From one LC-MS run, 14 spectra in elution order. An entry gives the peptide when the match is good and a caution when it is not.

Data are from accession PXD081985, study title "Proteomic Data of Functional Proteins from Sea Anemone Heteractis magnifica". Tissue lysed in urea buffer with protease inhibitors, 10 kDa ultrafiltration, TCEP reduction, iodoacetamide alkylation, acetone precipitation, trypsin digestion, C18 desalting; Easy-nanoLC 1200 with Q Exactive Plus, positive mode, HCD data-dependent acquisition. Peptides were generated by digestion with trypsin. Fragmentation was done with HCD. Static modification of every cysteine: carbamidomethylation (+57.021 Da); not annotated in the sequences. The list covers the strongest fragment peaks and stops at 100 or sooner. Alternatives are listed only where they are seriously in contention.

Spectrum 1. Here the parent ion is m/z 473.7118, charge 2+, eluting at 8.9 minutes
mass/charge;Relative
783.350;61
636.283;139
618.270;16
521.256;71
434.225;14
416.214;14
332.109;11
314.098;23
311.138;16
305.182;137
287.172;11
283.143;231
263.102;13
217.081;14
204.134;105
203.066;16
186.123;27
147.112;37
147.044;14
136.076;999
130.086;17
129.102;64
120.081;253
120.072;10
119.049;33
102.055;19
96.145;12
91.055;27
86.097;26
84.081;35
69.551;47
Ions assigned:
* 147.11 = y1+
* 204.13 = y2+
* 305.18 = y3+
* 434.23 = y4+
* 521.26 = y5+
* 636.28 = y6+
* 783.35 = y7+
* 311.14 = b2+
* 129.10 = y1-H2O+
* 130.09 = y1-NH3+
* 186.12 = y2-H2O+
* 287.17 = y3-H2O+
* 416.21 = y4-H2O+
* 618.27 = y6-H2O+
* 283.14 = a2+
* 203.07 = int. DS
* 217.08 = int. SE
* 263.10 = int. FD
* 314.10 = int. DSE-H2O
* 332.11 = int. DSE
* 84.08 = immonium K-NH3
* 102.06 = immonium E
* 120.08 = immonium F
* 136.08 = immonium Y
Sequences that fit:
- YFDSETGK	near certain, 99%
Molecular formula: C42H59N9O16
Mass error: +1.1 ppm
Order not shown by the fragments: none

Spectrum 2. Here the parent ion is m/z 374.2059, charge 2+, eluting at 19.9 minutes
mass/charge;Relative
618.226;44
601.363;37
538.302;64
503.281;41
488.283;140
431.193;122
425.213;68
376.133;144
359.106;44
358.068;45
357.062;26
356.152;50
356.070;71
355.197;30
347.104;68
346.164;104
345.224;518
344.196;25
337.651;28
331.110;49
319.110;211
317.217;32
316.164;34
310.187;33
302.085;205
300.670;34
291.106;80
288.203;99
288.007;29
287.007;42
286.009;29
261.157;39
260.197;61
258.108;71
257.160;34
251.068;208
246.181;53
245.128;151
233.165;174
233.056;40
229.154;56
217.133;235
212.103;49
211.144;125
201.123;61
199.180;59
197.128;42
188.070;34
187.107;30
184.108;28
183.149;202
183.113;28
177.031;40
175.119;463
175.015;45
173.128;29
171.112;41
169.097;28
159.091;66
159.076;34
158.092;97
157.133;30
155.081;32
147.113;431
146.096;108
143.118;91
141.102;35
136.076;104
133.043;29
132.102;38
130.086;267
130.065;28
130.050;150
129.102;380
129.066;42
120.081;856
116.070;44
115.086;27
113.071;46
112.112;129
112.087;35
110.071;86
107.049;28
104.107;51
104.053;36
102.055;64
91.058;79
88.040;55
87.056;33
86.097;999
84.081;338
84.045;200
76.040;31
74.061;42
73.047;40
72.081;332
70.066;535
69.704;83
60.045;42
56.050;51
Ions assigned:
* 147.11 = y1+
* 246.18 = y2+
* 317.22 = y3+
* 503.28 = y5+
* 245.13 = b2+
* 316.16 = b3+
* 431.19 = b4+
* 129.10 = y1-H2O+
* 130.09 = y1-NH3+
* 229.15 = y2-NH3+
* 146.10 = a1+
* 217.13 = a2+
* 258.11 = int. AAD
* 72.08 = immonium V
* 84.08 = immonium K-NH3
* 88.04 = immonium D
* 120.08 = immonium F
Sequences that fit:
- [Delta:H(2)C(2)]-FAADAVK	toss-up, 45%
- another sequence or form	toss-up, 55%

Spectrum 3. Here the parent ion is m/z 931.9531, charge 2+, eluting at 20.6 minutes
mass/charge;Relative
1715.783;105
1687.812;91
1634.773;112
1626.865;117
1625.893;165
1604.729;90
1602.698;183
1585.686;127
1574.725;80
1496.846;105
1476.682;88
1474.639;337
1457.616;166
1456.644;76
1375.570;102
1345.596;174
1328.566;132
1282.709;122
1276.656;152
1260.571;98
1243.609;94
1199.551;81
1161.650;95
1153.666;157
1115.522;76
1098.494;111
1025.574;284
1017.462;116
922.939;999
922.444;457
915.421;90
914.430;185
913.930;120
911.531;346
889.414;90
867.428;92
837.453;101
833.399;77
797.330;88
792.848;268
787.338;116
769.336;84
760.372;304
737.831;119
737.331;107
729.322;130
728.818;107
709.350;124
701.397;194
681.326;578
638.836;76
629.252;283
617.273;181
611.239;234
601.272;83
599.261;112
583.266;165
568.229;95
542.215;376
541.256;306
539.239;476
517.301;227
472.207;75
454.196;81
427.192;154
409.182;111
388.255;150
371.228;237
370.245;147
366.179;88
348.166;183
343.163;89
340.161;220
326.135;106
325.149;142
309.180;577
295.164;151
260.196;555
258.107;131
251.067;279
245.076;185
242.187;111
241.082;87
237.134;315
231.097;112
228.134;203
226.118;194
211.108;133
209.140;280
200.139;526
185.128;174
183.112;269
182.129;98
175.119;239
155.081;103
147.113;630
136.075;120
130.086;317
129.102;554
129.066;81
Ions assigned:
* 147.11 = y1+
* 260.20 = y2+
* 388.26 = y3+
* 517.30 = y4+
* 1276.66 = y10+
* 638.84 = y10++
* 760.37 = y12++
* 1634.77 = y13+
* 867.43 = y14++
* 228.13 = b2+
* 343.16 = b3+
* 472.21 = b4+
* 1115.52 = b9+
* 1345.60 = b11+
* 1474.64 = b12+
* 737.83 = b12++
* 1602.70 = b13+
* 1715.78 = b14+
* 129.10 = y1-H2O+
* 130.09 = y1-NH3+
* 242.19 = y2-H2O+
* 370.25 = y3-H2O+
* 371.23 = y3-NH3+
* 211.11 = b2-NH3+
* 325.15 = b3-H2O+
* 326.14 = b3-NH3+
* 454.20 = b4-H2O+
* 568.23 = b5-H2O+
* 1098.49 = b9-NH3+
* 1199.55 = b10-NH3+
* 1328.57 = b11-NH3+
* 1456.64 = b12-H2O+
* 1457.62 = b12-NH3+
* 728.82 = b12-H2O++
* 729.32 = b12-NH3++
* 1585.69 = b13-NH3+
* 792.85 = b13-H2O++
* 200.14 = a2+
* 922.44 = p-H2O++
* 922.94 = p-NH3++
* 231.10 = int. TE
* 245.08 = int. DE
* 258.11 = int. EQ
Sequences that fit:
- QVDENPRQ[Deamidated]FTEEQLK as its M+1 isotope	very likely, 90%
Molecular formula: C79H124N22O30
Order not shown by the fragments: P6-F9, T10-E11

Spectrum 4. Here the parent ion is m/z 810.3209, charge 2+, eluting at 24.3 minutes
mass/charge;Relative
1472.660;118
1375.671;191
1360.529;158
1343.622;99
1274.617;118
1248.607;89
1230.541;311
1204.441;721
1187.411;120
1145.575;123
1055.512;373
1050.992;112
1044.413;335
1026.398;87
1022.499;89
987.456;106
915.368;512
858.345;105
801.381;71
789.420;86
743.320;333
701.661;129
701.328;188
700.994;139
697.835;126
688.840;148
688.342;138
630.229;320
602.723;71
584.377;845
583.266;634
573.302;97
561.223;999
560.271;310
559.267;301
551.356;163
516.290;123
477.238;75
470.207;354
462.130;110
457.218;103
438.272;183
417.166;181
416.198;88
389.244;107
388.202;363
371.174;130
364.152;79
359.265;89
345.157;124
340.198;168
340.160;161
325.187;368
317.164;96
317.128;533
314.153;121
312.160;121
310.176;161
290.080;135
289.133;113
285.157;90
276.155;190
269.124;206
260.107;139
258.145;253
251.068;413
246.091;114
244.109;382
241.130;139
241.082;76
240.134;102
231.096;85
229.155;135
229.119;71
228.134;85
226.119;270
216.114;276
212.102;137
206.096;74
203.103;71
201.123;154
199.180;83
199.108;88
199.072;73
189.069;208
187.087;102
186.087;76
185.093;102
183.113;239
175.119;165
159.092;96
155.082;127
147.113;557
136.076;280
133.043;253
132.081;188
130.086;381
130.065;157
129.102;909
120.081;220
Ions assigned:
* 147.11 = y1+
* 310.18 = y2+
* 470.21 = y3+
* 630.23 = y4+
* 743.32 = y5+
* 858.35 = y6+
* 915.37 = y7+
* 1044.41 = y8+
* 1204.44 = y9+
* 602.72 = y9++
* 1360.53 = y11+
* 260.11 = b3+
* 317.13 = b4+
* 416.20 = b5+
* 129.10 = y1-H2O+
* 130.09 = y1-NH3+
* 1026.40 = y8-H2O+
* 1187.41 = y9-NH3+
* 289.13 = a4+
* 388.20 = a5+
* 246.09 = int. GMG
* 345.16 = int. GMGV
* 462.13 = int. CEGD
* 133.04 = immonium C(cam)
* 136.08 = immonium Y
Sequences that fit:
- AGMGVCEGDLCCYK	near certain, 99%
Molecular formula: C64H102N18O23S4
Mass error: +1.5 ppm
Order not shown by the fragments: A1-M3

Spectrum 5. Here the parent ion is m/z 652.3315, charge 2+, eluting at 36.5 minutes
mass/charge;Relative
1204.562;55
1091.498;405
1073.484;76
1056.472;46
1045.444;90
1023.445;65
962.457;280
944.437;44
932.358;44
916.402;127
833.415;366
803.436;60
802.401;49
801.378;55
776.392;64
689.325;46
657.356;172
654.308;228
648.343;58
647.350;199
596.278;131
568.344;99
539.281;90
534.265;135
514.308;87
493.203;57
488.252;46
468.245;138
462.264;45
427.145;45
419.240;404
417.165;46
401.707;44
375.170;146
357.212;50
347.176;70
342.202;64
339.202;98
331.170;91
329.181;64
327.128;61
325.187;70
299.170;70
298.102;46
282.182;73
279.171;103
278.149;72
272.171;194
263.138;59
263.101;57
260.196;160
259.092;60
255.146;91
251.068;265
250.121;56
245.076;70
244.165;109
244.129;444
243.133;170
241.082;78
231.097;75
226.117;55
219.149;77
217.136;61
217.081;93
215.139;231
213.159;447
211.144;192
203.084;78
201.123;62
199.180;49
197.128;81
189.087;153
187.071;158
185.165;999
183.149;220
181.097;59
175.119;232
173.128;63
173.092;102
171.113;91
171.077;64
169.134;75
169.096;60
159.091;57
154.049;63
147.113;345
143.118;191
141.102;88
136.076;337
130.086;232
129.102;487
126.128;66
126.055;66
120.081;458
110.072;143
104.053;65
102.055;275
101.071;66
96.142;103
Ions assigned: none made
Sequences that fit: none found

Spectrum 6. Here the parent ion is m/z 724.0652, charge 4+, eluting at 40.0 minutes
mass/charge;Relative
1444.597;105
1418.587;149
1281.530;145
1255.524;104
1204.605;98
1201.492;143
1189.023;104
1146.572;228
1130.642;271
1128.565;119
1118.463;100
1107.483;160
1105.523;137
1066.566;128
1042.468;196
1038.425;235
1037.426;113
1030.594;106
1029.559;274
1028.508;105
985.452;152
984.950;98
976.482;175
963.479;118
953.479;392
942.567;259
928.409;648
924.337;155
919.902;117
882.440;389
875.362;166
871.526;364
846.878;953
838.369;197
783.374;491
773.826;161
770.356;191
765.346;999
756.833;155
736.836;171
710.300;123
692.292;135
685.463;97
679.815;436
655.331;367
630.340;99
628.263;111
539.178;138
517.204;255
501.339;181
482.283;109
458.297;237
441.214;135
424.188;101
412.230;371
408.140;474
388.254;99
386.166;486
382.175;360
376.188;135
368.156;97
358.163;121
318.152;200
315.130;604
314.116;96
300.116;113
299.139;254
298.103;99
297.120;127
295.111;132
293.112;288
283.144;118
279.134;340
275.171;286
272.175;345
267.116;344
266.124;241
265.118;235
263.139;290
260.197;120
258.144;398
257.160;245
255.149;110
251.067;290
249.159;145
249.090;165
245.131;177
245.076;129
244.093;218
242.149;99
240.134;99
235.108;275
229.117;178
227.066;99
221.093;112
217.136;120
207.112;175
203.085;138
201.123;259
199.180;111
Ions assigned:
* 275.17 = y2+
* 412.23 = y3+
* 655.33 = y5+
* 770.36 = y6+
* 679.82 = y11++
* 736.84 = y12++
* 765.35 = y13++
* 846.88 = y14++
* 928.41 = y15++
* 984.95 = y16++
* 1042.47 = y17++
* 315.13 = b3+
* 386.17 = b4+
* 517.20 = b5+
* 924.34 = b8+
* 1037.43 = b9+
* 257.16 = y2-H2O+
* 258.14 = y2-NH3+
* 756.83 = y13-NH3++
* 838.37 = y14-NH3++
* 919.90 = y15-NH3++
* 297.12 = b3-H2O+
* 298.10 = b3-NH3+
* 368.16 = b4-H2O+
* 358.16 = int. EDL
* 408.14 = int. YED
* 539.18 = int. MYED
* 985.45 = y16++ M+1
* 1038.43 = b9+ M+1
Sequences that fit:
- ADQAMYEDLYYGNPYRGDN[Deamidated]GWHQK as its M+1 isotope	very likely, 90%
Molecular formula: C128H174N34O42S
Order not shown by the fragments: A1-Q3, Y6-E7, P14-D18, G20-W21, Q23-K24

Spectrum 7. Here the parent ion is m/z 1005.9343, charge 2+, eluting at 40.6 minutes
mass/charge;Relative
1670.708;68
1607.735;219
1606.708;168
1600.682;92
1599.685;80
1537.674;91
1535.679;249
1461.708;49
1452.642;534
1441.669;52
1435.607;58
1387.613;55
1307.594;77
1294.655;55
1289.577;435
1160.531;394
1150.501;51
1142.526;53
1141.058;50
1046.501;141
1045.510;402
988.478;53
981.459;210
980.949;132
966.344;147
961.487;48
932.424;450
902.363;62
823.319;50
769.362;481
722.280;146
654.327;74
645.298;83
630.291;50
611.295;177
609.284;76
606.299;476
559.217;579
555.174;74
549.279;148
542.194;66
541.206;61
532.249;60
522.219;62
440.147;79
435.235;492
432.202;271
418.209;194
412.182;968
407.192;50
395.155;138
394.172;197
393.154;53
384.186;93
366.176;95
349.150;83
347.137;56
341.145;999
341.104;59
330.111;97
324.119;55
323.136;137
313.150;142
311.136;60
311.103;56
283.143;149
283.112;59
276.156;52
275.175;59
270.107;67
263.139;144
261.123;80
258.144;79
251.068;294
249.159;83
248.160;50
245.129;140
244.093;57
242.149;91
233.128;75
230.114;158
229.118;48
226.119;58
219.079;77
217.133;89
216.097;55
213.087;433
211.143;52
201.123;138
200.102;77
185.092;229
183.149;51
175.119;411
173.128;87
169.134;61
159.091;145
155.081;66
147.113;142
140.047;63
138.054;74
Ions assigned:
* 175.12 = y1+
* 435.24 = y3+
* 549.28 = y4+
* 606.30 = y5+
* 769.36 = y6+
* 932.42 = y7+
* 1045.51 = y8+
* 1160.53 = y9+
* 1289.58 = y10+
* 645.30 = y10++
* 1452.64 = y11+
* 1599.69 = y12+
* 1670.71 = y13+
* 213.09 = b2+
* 341.15 = b3+
* 412.18 = b4+
* 559.22 = b5+
* 722.28 = b6+
* 966.34 = b8+
* 418.21 = y3-NH3+
* 532.25 = y4-NH3+
* 1142.53 = y9-H2O+
* 1435.61 = y11-NH3+
* 1535.68 = y12-CH4SO+
* 1606.71 = y13-CH4SO+
* 323.14 = b3-H2O+
* 324.12 = b3-NH3+
* 394.17 = b4-H2O+
* 395.16 = b4-NH3+
* 541.21 = b5-H2O+
* 542.19 = b5-NH3+
* 185.09 = a2+
* 313.15 = a3+
* 384.19 = a4+
* 200.10 = int. QA
* 201.12 = int. DL-CO
* 216.10 = int. DQ-CO
* 219.08 = int. AM[Oxidation]
* 229.12 = int. DL
* 233.13 = int. PY-CO
* 244.09 = int. DQ
* 261.12 = int. PY
* 283.11 = int. M[Oxidation]Y-CO
* 311.10 = int. M[Oxidation]Y
* 347.14 = int. QAM[Oxidation]
* 440.15 = int. M[Oxidation]YE
* 555.17 = int. M[Oxidation]YED
* 1600.68 = y12+ M+1
Sequences that fit:
- [Delta:H(2)C(2)]-ADQAM[Oxidation]YEDLYYGNPYR	toss-up, 50%
- another sequence or form	toss-up, 50%

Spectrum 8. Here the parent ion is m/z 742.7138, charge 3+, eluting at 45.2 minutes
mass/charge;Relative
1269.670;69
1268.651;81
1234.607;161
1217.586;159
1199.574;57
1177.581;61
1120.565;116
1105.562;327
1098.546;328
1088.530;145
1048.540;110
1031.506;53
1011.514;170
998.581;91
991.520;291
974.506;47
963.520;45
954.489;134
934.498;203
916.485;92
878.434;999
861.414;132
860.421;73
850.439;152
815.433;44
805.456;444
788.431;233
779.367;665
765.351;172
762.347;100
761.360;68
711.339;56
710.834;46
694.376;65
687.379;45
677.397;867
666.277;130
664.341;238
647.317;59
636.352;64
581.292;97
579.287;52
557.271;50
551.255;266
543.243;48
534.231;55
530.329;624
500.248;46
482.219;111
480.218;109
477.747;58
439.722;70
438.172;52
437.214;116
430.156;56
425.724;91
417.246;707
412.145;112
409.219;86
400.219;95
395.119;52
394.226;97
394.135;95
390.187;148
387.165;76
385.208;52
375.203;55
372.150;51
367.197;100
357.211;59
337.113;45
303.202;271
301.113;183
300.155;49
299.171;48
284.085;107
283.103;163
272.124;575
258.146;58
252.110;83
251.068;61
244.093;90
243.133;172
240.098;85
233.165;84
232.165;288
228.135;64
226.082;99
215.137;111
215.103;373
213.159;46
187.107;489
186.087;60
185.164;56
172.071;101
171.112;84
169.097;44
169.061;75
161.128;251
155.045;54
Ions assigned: none made
Sequences that fit: no reliable match

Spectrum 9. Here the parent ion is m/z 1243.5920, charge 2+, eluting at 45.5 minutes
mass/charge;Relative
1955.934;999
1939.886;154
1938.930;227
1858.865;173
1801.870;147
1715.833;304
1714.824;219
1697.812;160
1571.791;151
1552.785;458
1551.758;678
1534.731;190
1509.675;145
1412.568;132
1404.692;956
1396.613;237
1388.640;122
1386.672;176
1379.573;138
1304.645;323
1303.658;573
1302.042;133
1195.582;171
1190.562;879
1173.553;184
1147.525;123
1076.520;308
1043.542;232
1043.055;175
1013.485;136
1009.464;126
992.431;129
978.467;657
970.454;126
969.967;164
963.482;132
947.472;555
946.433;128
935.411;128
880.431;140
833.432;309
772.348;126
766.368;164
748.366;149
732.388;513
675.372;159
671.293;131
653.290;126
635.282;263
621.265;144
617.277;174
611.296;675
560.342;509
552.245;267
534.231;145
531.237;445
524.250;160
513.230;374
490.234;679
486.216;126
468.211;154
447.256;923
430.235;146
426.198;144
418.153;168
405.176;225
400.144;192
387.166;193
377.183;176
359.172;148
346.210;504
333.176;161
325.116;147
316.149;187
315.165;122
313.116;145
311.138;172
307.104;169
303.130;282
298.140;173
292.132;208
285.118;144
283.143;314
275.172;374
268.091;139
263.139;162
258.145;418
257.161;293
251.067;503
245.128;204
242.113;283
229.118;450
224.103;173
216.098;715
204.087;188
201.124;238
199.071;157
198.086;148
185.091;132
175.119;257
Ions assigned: none made
Sequences that fit: none found

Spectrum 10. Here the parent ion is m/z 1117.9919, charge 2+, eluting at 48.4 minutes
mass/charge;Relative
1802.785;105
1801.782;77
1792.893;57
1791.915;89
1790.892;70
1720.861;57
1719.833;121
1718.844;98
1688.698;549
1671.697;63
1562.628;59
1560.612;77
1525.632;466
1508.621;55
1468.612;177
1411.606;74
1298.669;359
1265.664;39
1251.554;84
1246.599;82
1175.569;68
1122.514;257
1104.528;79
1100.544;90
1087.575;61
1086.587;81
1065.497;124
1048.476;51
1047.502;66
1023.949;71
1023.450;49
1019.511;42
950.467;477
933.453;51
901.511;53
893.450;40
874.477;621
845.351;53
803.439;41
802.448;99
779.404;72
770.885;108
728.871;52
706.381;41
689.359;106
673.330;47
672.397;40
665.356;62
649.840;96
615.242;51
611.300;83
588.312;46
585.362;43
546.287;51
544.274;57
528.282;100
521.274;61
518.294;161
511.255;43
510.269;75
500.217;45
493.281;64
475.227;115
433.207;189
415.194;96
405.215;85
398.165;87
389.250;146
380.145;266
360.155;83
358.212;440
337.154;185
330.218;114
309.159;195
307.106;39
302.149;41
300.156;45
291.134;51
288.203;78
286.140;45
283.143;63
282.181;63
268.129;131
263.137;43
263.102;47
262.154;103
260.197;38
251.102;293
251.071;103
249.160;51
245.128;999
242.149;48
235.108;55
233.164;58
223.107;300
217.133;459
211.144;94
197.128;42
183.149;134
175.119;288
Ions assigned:
* 175.12 = y1+
* 288.20 = y2+
* 389.25 = y3+
* 518.29 = y4+
* 665.36 = y5+
* 779.40 = y6+
* 893.45 = y7+
* 950.47 = y8+
* 1065.50 = y9+
* 1122.51 = y10+
* 1048.48 = y9-NH3+
Sequences that fit:
- CTPFIYGGCGGN[Deamidated]GNNFETLR	very likely, 90%
Molecular formula: C95H139N27O32S2
Mass error: +7.7 ppm
Order not shown by the fragments: C1-G10

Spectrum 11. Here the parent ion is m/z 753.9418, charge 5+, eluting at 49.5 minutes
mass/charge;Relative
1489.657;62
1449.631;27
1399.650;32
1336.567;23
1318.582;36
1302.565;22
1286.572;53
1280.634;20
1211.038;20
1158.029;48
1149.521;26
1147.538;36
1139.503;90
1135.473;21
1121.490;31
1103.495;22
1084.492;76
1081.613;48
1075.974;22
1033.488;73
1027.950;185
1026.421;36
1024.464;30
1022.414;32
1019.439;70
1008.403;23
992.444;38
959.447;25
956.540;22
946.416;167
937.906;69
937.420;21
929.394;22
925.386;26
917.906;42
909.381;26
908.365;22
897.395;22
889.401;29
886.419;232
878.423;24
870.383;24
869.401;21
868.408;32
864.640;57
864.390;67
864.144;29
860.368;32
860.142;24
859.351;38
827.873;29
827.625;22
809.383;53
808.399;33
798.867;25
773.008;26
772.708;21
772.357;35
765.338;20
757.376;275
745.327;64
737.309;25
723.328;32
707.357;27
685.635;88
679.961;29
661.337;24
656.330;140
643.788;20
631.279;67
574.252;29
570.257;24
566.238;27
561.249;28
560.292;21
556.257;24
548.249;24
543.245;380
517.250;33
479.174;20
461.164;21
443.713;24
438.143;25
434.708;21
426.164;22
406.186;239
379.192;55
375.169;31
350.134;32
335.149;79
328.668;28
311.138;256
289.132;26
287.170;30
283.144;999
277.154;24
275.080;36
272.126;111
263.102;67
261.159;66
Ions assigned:
* 335.15 = y2+
* 406.19 = y3+
* 543.25 = y4+
* 272.13 = y4++
* 656.33 = y5+
* 328.67 = y5++
* 757.38 = y6+
* 379.19 = y6++
* 886.42 = y7+
* 443.71 = y7++
* 1033.49 = y8+
* 517.25 = y8++
* 1147.54 = y9+
* 1318.58 = y11+
* 1489.66 = y13+
* 745.33 = y13++
* 809.38 = y14++
* 889.40 = y15++
* 917.91 = y16++
* 946.42 = y17++
* 1027.95 = y18++
* 685.64 = y18+++
* 1084.49 = y19++
* 723.33 = y19+++
* 1158.03 = y20++
* 772.36 = y20+++
* 311.14 = b2+
* 1449.63 = b12+
* 868.41 = y7-H2O+
* 869.40 = y7-NH3+
* 434.71 = y7-H2O++
* 937.42 = y17-H2O++
* 937.91 = y17-NH3++
* 1019.44 = y18-NH3++
* 1075.97 = y19-NH3++
* 1149.52 = y20-NH3++
* 283.14 = a2+
* 261.16 = int. LF
* 263.10 = int. FD
* 275.08 = int. GGC
* 277.15 = int. LY
* 287.17 = int. TGK
* 289.13 = int. KC
* 350.13 = int. FDS
* 375.17 = int. CTL
* 426.16 = int. YFD
* 438.14 = int. YGGC
* 479.17 = int. FDSE
Sequences that fit:
- FYFDSETGKCTLFLYGGCKGNGNNFETLHACR as its M+2 isotope	near certain, 99%
Molecular formula: C165H239N45O51S3
Order not shown by the fragments: F1-Y2, F3-L12, G20-N21, G22-N23, C31-R32

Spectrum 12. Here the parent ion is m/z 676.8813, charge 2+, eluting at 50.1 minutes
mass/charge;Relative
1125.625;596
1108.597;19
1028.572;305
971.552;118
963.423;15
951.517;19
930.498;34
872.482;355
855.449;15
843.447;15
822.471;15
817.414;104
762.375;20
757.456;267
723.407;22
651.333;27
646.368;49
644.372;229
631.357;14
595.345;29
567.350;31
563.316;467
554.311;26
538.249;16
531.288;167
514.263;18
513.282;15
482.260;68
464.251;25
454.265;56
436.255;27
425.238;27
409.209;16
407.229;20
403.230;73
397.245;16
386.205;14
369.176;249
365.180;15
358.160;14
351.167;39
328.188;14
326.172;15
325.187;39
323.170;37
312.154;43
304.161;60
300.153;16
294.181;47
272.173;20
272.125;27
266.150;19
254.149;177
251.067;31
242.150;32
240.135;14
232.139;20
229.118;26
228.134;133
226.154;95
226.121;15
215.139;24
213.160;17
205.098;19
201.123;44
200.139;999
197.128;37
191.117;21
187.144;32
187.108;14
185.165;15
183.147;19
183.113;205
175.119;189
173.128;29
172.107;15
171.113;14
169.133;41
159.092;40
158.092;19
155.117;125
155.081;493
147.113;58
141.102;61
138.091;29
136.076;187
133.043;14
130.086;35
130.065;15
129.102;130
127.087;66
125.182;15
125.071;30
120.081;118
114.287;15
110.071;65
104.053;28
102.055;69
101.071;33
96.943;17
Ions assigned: none made
Sequences that fit: no confident match

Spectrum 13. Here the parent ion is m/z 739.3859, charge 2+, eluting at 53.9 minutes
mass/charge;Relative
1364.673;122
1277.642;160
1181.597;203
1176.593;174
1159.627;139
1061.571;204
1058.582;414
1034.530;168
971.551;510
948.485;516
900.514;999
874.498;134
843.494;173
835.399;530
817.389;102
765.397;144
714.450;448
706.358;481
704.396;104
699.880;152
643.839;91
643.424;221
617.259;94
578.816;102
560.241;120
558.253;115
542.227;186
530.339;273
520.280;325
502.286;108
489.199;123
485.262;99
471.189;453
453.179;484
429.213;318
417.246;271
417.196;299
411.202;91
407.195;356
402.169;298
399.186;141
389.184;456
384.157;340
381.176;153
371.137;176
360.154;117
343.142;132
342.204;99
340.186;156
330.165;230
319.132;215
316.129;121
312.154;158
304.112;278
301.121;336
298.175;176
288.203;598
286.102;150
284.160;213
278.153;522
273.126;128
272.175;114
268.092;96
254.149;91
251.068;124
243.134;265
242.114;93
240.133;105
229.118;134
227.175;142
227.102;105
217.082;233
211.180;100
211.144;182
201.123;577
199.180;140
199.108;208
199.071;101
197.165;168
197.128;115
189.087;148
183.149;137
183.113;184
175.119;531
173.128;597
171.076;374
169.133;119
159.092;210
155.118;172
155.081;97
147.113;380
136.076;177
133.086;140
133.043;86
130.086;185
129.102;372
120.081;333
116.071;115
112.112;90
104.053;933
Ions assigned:
* 175.12 = y1+
* 288.20 = y2+
* 417.25 = y3+
* 714.45 = y6+
* 843.49 = y7+
* 900.51 = y8+
* 971.55 = y9+
* 1058.58 = y10+
* 1159.63 = y11+
* 254.15 = b3-CH4SO+
* 104.05 = immonium M
Sequences that fit:
- GIM[Oxidation]TSAGEAILEIR as its M+1 isotope	very likely, 90%
Molecular formula: C62H109N17O22S
Order not shown by the fragments: G1-M3, A9-L11

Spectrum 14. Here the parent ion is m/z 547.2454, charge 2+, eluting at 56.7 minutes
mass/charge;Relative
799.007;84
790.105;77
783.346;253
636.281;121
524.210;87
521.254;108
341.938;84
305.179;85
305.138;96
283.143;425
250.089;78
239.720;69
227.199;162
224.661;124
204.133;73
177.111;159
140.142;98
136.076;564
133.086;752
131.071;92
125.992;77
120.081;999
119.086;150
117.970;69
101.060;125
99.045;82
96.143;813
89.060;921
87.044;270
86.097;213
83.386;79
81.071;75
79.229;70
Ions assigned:
* 204.13 = y2+
* 305.18 = y3+
* 521.25 = y5+
* 636.28 = y6+
* 783.35 = y7+
* 283.14 = a2+
* 120.08 = immonium F
* 136.08 = immonium Y
Sequences that fit:
- FYFDSETGK	very likely, 90%
Molecular formula: C51H68N10O17
Mass error: -0.1 ppm
Order not shown by the fragments: F1-Y2, S5-E6, G8-K9